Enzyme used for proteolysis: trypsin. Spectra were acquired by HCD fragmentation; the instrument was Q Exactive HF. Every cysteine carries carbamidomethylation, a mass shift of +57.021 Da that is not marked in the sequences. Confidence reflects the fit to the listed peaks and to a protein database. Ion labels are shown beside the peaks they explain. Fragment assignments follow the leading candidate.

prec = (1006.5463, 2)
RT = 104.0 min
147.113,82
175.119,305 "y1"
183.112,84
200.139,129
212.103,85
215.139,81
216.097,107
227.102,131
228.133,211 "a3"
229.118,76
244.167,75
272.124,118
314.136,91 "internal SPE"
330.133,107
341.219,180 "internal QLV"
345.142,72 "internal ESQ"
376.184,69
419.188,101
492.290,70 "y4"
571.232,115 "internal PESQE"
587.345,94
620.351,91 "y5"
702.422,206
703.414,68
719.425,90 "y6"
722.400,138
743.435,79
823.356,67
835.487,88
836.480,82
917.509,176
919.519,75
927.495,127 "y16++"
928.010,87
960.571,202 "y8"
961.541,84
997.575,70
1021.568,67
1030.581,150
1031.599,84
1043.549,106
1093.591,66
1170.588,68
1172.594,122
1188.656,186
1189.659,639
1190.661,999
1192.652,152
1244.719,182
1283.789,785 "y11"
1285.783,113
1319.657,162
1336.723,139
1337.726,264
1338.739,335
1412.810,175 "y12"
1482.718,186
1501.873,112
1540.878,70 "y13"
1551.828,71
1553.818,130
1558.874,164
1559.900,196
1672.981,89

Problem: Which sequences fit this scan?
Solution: ASPESQEPLIQLVQAFVR
Reliability: confident, 99%

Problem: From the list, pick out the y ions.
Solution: y1, y4, y5, y6, y8, y11, y12, y13 and y16.

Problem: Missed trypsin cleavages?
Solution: Zero.

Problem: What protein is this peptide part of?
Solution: Nucleoporin NUP188 (NUP188, Q5SRE5), residues 1728 to 1745.

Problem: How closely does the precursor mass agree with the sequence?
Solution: Calc. m/z 1006.5442, error +2.1 ppm.